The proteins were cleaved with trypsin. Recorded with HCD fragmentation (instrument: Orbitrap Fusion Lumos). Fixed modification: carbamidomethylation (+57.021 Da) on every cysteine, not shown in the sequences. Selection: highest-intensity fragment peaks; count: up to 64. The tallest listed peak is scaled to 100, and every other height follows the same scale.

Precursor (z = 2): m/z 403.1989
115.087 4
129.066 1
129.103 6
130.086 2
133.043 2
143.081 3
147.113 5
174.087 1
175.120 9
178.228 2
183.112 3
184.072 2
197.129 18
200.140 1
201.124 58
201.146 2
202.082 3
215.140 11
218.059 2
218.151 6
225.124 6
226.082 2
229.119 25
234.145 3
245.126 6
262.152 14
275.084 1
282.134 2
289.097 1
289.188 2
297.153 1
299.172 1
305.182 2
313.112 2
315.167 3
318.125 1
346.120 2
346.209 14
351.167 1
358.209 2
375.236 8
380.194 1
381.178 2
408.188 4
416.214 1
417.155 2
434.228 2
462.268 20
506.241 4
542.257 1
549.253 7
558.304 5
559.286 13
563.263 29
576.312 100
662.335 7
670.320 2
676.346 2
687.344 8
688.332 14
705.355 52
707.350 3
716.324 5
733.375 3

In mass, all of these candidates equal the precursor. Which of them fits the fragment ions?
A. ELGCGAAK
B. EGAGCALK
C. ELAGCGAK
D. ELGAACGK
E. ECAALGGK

Option A.

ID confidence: 99%
Peaks accounted for: 129.103 y1-18; 130.086 y1-17; 133.043 immonium C(cam); 147.113 y1; 200.140 y2-18; 201.124 y2-17; 215.140 a2; 218.151 y2; 225.124 b2-18; 275.084 internal-GCG; 282.134 y6^2; 289.097 internal-CGA; 289.188 y3; 346.120 internal-GCGA; 346.209 y4; 506.241 y5; 563.263 y6; 676.346 y7